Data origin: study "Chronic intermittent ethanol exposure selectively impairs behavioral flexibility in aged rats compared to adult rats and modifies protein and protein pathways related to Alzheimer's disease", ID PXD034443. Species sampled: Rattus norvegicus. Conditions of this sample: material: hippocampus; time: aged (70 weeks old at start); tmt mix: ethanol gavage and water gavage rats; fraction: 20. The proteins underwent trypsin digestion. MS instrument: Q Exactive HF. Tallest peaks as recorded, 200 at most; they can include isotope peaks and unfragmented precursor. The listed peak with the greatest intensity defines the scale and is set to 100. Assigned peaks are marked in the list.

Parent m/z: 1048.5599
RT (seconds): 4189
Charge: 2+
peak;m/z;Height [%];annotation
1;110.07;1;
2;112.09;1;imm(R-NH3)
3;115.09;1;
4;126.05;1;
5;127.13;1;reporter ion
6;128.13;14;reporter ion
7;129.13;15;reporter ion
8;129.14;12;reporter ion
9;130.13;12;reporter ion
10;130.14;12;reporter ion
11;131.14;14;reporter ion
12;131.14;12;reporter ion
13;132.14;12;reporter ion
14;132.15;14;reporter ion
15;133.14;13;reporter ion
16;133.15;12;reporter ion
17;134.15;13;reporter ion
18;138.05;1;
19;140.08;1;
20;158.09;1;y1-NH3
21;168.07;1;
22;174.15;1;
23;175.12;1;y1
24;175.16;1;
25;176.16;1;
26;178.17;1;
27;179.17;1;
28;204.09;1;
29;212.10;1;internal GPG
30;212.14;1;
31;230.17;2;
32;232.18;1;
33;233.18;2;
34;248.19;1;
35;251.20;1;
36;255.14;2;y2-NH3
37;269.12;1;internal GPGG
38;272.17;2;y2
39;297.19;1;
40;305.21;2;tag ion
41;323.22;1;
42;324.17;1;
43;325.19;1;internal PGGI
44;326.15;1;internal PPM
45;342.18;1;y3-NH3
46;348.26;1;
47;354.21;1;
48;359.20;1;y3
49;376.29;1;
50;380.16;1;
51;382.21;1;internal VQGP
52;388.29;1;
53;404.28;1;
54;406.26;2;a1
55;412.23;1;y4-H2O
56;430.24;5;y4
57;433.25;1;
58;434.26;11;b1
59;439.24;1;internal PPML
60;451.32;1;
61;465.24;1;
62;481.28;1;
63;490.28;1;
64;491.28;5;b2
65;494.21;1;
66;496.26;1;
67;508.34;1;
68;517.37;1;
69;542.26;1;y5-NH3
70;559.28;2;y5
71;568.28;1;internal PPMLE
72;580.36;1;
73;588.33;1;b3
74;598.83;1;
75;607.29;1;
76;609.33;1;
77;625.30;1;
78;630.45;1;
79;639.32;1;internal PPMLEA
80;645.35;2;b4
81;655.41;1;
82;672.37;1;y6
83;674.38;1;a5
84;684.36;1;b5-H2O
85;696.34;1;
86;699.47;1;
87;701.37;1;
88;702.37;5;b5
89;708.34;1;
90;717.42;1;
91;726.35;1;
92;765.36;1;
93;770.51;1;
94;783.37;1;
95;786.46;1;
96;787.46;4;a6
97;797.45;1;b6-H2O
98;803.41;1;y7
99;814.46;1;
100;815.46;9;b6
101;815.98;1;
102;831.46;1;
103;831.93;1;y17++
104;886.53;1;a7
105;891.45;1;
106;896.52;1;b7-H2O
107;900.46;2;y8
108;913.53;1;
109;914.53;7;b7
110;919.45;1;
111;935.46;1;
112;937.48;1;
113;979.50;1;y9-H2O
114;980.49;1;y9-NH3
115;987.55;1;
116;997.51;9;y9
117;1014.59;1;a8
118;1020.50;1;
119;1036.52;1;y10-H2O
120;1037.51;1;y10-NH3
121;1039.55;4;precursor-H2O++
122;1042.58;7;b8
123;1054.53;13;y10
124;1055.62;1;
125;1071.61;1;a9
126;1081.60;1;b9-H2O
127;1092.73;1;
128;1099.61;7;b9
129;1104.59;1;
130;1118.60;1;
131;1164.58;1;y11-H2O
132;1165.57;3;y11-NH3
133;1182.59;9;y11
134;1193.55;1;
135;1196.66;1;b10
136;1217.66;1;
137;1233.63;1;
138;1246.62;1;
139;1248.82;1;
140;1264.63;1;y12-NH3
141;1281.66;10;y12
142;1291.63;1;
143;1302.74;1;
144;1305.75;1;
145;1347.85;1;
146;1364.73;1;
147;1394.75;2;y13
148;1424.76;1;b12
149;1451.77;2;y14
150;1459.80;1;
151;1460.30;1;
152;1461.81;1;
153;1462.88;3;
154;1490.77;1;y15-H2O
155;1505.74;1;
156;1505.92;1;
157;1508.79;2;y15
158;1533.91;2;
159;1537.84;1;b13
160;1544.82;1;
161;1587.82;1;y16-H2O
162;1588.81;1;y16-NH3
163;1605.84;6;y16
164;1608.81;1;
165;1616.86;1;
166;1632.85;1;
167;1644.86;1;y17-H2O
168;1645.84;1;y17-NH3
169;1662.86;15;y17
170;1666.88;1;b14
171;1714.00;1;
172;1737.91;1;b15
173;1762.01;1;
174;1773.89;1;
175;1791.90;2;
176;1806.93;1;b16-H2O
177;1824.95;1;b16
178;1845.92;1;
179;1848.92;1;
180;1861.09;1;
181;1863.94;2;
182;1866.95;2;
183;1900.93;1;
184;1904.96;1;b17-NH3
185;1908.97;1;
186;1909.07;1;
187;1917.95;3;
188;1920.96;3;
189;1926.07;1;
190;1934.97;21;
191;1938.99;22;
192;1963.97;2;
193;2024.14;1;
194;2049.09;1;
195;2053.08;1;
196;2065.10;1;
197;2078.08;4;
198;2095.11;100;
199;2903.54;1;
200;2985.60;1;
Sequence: [TMTpro]-EGPGGIVQGPPMLEASPR, confident
PTMs: a TMTpro tag on the N-terminus
Molecular formula: C85[13C]7H151N23[15N]2O28S
Monoisotopic mass: 2095.1057 Da
Intensity explained: 61%
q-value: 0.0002
From protein: CDC42 effector protein (Rho GTPase binding) 4 (Predicted), isoform CRA_a (Cdc42ep4, A0A8I5Y758)
Neutral mass: 2095.105 Da